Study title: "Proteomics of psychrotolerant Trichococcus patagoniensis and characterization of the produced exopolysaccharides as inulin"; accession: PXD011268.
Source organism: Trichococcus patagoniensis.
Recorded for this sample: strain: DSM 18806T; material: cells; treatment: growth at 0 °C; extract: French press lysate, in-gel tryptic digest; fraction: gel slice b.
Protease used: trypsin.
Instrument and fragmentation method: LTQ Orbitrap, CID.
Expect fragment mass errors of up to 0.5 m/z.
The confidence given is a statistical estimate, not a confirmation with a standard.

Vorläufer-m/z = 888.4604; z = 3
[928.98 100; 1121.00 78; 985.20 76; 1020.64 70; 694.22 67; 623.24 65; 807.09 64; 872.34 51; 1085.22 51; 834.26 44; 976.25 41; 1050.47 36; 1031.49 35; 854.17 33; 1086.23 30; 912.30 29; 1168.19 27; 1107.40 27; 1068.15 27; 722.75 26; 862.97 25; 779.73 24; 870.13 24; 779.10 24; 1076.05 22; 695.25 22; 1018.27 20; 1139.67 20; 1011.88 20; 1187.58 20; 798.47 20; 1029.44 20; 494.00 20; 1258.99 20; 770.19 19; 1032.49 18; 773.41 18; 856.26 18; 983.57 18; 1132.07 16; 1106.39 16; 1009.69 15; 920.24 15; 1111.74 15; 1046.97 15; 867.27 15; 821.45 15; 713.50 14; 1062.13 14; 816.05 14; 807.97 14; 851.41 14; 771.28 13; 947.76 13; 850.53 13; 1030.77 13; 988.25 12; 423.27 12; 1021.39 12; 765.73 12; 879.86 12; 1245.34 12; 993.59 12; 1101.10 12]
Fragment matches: 423.27 y3, 494.00 y4, 623.24 y5, 694.22 y6, 807.09 y7, 1106.39 y10, 854.17 y16++, 947.76 y18++, 1068.15 y21++, 1132.07 y22++, 1187.58 b13, 722.75 b15++, 779.73 b16++, 872.34 b18++, 928.98 b19++, 985.20 b20++, 1085.22 b22++, 1121.00 b23++, 851.41 b9-H2O, 920.24 y8 or b19-H2O++, 695.25 y6 iso1
Proposed sequence: ESIAQVAAVSSGSKEIGELIAEAM[+15.9949]EK
Est. probability: 99%
Mods: oxidation on M24
Theoretical neutral mass: 2662.3371 Da
Precursor mass error: +8.3 ppm
Bonds covered: 13 of 25